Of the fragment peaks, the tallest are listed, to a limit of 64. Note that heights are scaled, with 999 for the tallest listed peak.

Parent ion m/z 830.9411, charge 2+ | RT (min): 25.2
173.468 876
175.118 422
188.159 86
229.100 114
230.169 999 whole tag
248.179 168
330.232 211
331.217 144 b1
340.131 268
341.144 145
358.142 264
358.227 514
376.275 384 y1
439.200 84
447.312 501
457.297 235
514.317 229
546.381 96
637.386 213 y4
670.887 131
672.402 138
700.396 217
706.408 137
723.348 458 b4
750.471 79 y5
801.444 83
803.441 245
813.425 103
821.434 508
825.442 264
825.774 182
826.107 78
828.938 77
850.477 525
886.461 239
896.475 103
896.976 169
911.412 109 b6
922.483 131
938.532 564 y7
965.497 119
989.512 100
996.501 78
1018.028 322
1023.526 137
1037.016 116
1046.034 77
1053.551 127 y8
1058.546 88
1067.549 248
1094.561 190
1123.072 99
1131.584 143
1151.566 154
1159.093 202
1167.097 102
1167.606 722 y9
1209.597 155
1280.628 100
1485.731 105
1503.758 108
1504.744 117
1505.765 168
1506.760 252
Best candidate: (tmt)-TYNN(deam)GMLGGFK(tmt) - 0.99
Mods: a TMT 6/10/11-plex tag on the N-terminus, deamidation on N4 and a TMT 6/10/11-plex tag on K11 | Chemical formula: C69[13C]8H119N15[15N]2O21S | Precursor mass error: -1.2 ppm | Matched intensity: 26% | Backbone bonds with an ion: 7 of 10 | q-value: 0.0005 | Protein match: Putative mitochondrial phosphate carrier protein (CTHT_0005820, G0RY88) | Protein positions: 49-59 | Taxon: Chaetomium thermophilum | Order taken from the database: G5-M6, G8-F10

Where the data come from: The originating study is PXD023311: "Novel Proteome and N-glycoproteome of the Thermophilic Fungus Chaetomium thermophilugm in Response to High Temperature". The sample material stems from Thermochaetoides thermophila. Peptides were produced with trypsin as the protease. Instrument: Q Exactive Plus (fragmentation by HCD).